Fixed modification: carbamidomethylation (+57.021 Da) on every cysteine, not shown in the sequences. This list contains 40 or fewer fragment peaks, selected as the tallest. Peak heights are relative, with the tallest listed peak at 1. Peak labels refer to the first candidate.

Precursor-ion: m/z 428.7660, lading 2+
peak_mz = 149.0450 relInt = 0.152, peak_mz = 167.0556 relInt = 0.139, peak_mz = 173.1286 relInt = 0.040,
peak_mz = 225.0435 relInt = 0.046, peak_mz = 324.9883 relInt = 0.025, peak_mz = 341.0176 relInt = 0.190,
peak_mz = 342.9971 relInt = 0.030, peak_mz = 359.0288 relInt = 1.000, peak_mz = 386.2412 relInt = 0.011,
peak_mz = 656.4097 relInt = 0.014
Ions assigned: y4 = 386.2412, y7 +AAK = 656.4097, a2 = 173.1286
Assignment: TVAAKPAAK [0.75]

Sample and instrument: The proteins had been digested by trypsin. Measured on Orbitrap Fusion. Peaks come from MaxQuant's processed lists, in which most multiply charged fragments are given as 1+.